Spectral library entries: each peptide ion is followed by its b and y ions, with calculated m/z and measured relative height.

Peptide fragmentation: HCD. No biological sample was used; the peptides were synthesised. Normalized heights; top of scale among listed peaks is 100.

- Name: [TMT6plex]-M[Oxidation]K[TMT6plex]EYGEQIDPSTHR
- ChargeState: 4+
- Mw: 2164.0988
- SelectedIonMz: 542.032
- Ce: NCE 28
m/z	Relative intensity	label
175.119	5	y1
299.159	64	y5^2+
312.178	2	y2
356.672	12	y6^2+
367.735	1	b2^2+
413.226	8	y3
432.257	11	b3^2+
500.258	11	y4
513.788	27	b4^2+
597.310	86	y5
606.820	65	b6^2+
670.850	100	b7^2+
712.337	25	y6
727.392	13	b8^2+
784.905	33	b9^2+
825.421	5	y7

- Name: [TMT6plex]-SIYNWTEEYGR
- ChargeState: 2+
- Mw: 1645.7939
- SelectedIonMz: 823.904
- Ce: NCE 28
m/z	Relative intensity	label
175.119	40	y1
232.140	15	y2
317.202	77	b1
395.204	100	y3
430.286	69	b2
524.246	49	y4
593.350	38	b3
653.289	9	y5
707.393	45	b4
754.337	22	y6
893.472	26	b5
940.416	17	y7
994.520	17	b6
1054.459	24	y8
1123.562	27	b7
1217.522	34	y9
1252.605	33	b8
1330.606	17	y10
1415.668	5	b9
1472.690	7	b10

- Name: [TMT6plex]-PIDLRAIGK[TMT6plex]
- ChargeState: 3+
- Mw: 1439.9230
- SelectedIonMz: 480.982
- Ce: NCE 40
m/z	Relative intensity	label
327.223	1	b1
376.276	6	y1
387.263	3	y5^2+
412.763	5	b5^2+
433.297	35	y2
440.307	12	b2
443.805	100	y6^2+
501.319	2	y7^2+
546.381	14	y3
555.334	69	b3
617.418	25	y4
668.418	4	b4

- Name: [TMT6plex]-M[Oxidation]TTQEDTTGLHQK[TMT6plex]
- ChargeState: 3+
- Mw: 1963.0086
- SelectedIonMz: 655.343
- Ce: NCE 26
m/z	Relative intensity	label
321.200	100	y3^2+
376.276	48	y1
377.742	14	y4^2+
406.253	28	y5^2+
456.777	15	y6^2+
504.334	76	y2
507.301	84	y7^2+
564.814	14	y8^2+
629.335	6	y9^2+
641.393	64	y3
707.360	6	b4
730.848	55	b11^2+
794.412	11	y12^2+
794.877	36	b12^2+
811.499	12	y5
836.402	11	b5
951.429	29	b6
1052.477	8	b7
1153.524	6	b8
1210.546	12	b9
1323.630	15	b10

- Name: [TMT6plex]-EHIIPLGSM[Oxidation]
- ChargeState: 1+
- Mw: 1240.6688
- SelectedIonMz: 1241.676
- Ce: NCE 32
m/z	Relative intensity	label
310.107	1	y3
359.213	10	b1
496.272	46	b2
520.244	10	y5
609.356	93	b3
633.328	3	y6
722.440	100	b4
819.493	4	b5
883.471	2	y8
932.577	7	b6
989.598	3	b7
1076.630	2	b8

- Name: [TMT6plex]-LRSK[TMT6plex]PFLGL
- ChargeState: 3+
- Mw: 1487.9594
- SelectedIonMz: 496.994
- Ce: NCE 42
m/z	Relative intensity	label
132.102	81	y1
189.123	77	y2
250.181	35	b2^2+
293.697	15	b3^2+
302.207	12	y3
343.254	31	b1
472.326	19	b4^2+
499.355	8	b2
520.853	15	b5^2+
546.329	23	y5
573.863	27	y8^2+
586.387	100	b3
594.387	50	b6^2+
650.929	8	b7^2+
679.440	4	b8^2+
990.619	4	y7

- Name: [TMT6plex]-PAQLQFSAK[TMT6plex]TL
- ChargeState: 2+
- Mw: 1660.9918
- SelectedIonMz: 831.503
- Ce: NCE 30
m/z	Relative intensity	label
398.260	49	b2
526.319	84	b3
590.407	27	y3
639.403	63	b4
661.445	18	y4
715.432	100	b9^2+
748.477	30	y5
765.956	64	b10^2+
767.461	58	b5
895.545	45	y6
914.530	30	b6
1001.562	12	b7
1023.604	47	y7
1072.599	13	b8
1136.688	39	y8
1264.746	22	y9
1335.783	12	y10

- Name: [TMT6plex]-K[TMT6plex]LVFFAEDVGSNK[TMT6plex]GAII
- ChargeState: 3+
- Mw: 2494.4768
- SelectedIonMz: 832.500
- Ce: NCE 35
m/z	Relative intensity	label
245.186	3	y2
294.218	4	b1^2+
350.760	12	b2^2+
400.294	33	b3^2+
473.828	36	b4^2+
547.362	34	b5^2+
582.881	25	b6^2+
587.428	4	b1
647.402	23	b7^2+
700.512	4	b2
704.916	100	b8^2+
730.502	5	y5
754.450	14	b9^2+
782.961	8	b10^2+
799.581	6	b3
826.477	6	b11^2+
844.545	5	y6
883.498	1	b12^2+
931.577	5	y7
946.649	5	b4
988.599	20	y8
1062.127	1	b13^2+
1087.667	6	y9
1090.638	2	b14^2+
1093.717	3	b5
1126.156	3	b15^2+
1164.755	2	b6
1202.694	4	y10
1293.797	1	b7
1331.737	2	y11
1402.774	2	y12
1408.824	3	b8

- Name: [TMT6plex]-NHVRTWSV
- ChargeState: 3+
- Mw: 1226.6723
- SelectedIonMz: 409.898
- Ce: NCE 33
m/z	Relative intensity	label
118.086	91	y1
205.118	48	y2
241.140	33	b2^2+
290.674	4	b3^2+
344.213	64	b1
368.724	59	b4^2+
419.248	66	b5^2+
481.272	91	b2
512.288	100	b6^2+
555.804	87	b7^2+
580.340	18	b3
648.346	49	y5
747.415	24	y6

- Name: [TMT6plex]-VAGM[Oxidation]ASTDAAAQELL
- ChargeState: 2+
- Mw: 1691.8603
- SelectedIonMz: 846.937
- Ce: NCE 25
m/z	Relative intensity	label
132.102	11	y1
245.186	16	y2
329.239	11	b1
374.229	8	y3
400.276	8	b2
502.287	14	y4
573.324	5	y5
604.333	14	b4
675.370	24	b5
762.402	22	b6
863.449	14	b7
978.476	24	b8
1049.513	54	b9
1120.551	100	b10
1191.588	97	b11
1319.646	24	b12
1448.689	8	b13

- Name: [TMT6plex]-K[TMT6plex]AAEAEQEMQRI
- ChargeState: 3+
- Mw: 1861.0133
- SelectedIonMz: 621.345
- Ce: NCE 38
m/z	Relative intensity	label
132.102	4	y1
288.203	7	y2
294.218	20	b1^2+
329.736	30	b2^2+
365.255	35	b3^2+
429.776	70	b4^2+
465.295	43	b5^2+
529.816	72	b6^2+
547.302	25	y4
587.428	7	b1
593.845	70	b7^2+
658.367	100	b8^2+
676.345	14	y5
723.887	17	b9^2+
787.916	17	b10^2+
804.403	28	y6
858.545	3	b4
929.582	6	b5
933.446	12	y7
1004.483	20	y8
1058.625	6	b6
1133.526	12	y9
1204.563	9	y10
1275.600	12	y11

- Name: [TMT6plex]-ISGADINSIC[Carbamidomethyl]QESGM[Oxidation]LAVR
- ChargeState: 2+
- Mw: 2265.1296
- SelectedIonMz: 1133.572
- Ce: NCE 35
m/z	Relative intensity	label
175.119	31	y1
274.187	5	y2
343.254	52	b1
345.224	8	y3
430.286	23	b2
458.309	9	y4
487.308	16	b3
558.345	16	b4
662.365	1	y6
673.372	100	b5
749.397	5	y7
786.456	22	b6
878.440	1	y8
900.499	26	b7
987.531	23	b8
1100.615	23	b9
1166.529	4	y10
1260.646	12	b10
1279.613	1	y11
1366.645	4	y12
1388.704	7	b11
1480.688	3	y13
1517.747	8	b12
1593.772	4	y14
1604.779	4	b13
1661.800	2	b14
1836.858	1	y17
1923.890	2	y18